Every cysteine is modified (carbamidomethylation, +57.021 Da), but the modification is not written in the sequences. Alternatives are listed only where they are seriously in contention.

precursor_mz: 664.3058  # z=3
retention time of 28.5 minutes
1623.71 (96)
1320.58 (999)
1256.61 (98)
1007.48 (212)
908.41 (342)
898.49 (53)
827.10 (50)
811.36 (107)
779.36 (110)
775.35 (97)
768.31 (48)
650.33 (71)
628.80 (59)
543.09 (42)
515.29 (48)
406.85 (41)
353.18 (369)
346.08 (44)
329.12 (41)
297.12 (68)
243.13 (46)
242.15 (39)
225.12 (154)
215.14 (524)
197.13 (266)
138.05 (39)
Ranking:
1. EIQANDPSEVEEAEM[Oxidation]RK (confidence 90%)
PTMs: oxidation on M15
Calculated monoisotopic mass: 1989.8949 Da
Precursor mass error: +0.3 ppm
Explained intensity: 52%
Cleavages seen: 6 of 16
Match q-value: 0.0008
Neutral mass: 1989.896 Da
Order not fixed by the main ion series: E1-I2, Q3-A4, N5-E9, A13-K17
What each peak is: 215.14 -> a2, 225.12 -> b2-H2O, 242.15 -> int. IQ, 243.13 -> b2, 353.18 -> b3-H2O, 515.29 -> y4-CH4SO, 650.33 -> y5, 775.35 -> y13++, 779.36 -> y6, 908.41 -> y7, 1007.48 -> y8, 1256.61 -> y11-CH4SO

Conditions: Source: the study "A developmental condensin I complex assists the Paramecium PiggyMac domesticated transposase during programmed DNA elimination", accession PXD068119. Sample species: Paramecium tetraurelia. The peptides come from proteins digested with trypsin. Acquisition was done on timsTOF Pro 2.